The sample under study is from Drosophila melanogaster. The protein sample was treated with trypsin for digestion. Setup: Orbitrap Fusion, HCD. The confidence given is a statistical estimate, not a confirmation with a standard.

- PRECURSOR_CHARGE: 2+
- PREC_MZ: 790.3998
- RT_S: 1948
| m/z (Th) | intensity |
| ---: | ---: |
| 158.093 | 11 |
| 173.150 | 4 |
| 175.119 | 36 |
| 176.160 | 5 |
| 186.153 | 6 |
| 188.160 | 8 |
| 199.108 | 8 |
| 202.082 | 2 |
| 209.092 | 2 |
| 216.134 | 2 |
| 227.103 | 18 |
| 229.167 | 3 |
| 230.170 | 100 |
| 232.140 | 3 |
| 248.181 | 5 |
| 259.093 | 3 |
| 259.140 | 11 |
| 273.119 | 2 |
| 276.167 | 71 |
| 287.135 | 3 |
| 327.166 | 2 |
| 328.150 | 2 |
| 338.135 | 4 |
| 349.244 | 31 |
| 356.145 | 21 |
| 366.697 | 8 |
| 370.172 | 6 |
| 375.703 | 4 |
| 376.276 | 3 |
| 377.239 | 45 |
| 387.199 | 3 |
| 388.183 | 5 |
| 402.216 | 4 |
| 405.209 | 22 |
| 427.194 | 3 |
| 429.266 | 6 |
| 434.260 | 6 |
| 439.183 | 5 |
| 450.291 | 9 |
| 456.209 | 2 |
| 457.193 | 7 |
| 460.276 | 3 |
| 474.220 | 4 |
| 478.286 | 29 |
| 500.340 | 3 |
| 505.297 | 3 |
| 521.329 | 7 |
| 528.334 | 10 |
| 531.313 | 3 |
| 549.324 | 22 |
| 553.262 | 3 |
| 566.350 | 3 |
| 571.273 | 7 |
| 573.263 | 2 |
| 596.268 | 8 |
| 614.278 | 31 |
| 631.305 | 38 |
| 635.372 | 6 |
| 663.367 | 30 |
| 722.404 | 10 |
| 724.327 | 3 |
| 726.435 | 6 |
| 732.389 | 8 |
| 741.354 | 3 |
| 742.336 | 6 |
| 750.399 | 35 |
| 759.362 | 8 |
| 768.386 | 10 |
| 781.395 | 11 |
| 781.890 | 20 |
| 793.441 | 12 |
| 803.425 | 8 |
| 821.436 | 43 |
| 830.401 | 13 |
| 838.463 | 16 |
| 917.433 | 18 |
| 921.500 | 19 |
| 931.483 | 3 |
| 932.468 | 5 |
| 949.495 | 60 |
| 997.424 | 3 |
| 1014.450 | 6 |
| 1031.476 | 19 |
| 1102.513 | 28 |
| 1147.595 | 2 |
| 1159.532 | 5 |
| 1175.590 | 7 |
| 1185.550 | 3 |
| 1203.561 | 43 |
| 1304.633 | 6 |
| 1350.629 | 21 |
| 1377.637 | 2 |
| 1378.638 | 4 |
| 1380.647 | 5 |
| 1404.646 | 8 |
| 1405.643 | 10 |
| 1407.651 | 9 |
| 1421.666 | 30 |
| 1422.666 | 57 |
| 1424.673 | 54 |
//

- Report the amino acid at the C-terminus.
  Arginine, i.e. R.

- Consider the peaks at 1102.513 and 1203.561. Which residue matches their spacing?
  The gap amounts to 101.048; the matching residue is threonine (T) at residue mass 101.048.

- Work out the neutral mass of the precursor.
  Taking the proton mass 1.00728 off the m/z and then multiplying by 2 gives 1578.785 Da.

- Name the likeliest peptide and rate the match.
  [TMT6plex]-FTANSAQPEETR (near certain)

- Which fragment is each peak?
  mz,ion
175.12,y1
276.17,y2
405.21,y3
631.31,y5
759.36,y6
830.40,y7
917.43,y8
1031.48,y9
1102.51,y10
1203.56,y11
377.24,b1
478.29,b2
549.32,b3
663.37,b4
750.40,b5
821.44,b6
949.50,b7
1175.59,b9
1304.63,b10
158.09,y1-NH3
259.14,y2-NH3
387.20,y3-H2O
388.18,y3-NH3
614.28,y5-NH3
741.35,y6-H2O
742.34,y6-NH3
1014.45,y9-NH3
1185.55,y11-H2O
460.28,b2-H2O
531.31,b3-H2O
732.39,b5-H2O
803.43,b6-H2O
931.48,b7-H2O
932.47,b7-NH3
349.24,a1
450.29,a2
521.33,a3
635.37,a4
722.40,a5
793.44,a6
921.50,a7
1147.60,a9
781.40,prec-H2O^2+
781.89,prec-NH3^2+
199.11,internal-PE-CO
202.08,internal-NS
209.09,internal-PE-H2O
227.10,internal-PE
259.09,internal-EE
273.12,internal-ANS
287.14,internal-TAN
338.14,internal-PEE-H2O
356.15,internal-PEE
457.19,internal-PEET
230.17,cleaved tag

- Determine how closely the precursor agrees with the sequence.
  The deviation from the calculated m/z of 790.3993 is +0.6 ppm.

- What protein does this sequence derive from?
  Probable Golgi SNAP receptor complex member 2 (Membrin, Q9VRL2), residues 109 to 120.